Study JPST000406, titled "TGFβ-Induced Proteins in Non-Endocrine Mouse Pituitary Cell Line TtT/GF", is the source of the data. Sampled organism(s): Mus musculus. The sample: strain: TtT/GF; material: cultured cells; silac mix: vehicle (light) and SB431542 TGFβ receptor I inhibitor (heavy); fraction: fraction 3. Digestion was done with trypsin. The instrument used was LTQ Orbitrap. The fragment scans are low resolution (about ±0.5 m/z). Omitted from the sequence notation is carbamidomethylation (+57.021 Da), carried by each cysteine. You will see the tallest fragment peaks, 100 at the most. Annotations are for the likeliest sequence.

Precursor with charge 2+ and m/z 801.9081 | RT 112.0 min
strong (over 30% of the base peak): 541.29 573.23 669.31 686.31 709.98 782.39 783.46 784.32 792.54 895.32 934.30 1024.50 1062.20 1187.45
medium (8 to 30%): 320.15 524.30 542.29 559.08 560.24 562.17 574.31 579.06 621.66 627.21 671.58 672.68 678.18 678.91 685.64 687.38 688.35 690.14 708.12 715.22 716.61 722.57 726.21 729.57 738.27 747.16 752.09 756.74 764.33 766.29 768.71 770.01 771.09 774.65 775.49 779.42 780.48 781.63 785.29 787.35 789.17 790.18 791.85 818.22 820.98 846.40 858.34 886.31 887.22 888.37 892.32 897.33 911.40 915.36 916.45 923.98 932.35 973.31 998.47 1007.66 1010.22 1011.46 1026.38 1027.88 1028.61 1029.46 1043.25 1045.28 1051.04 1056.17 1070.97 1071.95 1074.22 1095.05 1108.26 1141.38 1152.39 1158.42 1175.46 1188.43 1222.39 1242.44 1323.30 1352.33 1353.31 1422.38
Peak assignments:
- 320.15: b3+
- 541.29: y4+
- 542.29: y4+ M+1
- 562.17: b5-NH3+
- 579.06: b5+
- 669.31: y5+
- 690.14: b6-H2O+
- 708.12: b6+
- 782.39: y6+
- 783.46: y6+ M+1
- 792.54: p-H2O++
- 895.32: y7+
- 934.30: b8+
- 1024.50: y8+
- 1045.28: b9-NH3+
- 1062.20: b9+
- 1152.39: y9+
- 1158.42: b10-H2O+
Putative IDs:
#1 FGDMQEIIQNFVR[Label:13C(6)] (confidence 0.99)
Theoretical neutral mass: 1601.7967 Da; Observed mass: 1601.802 Da; Order not fixed by the main ion series: F1-D3, N10-R13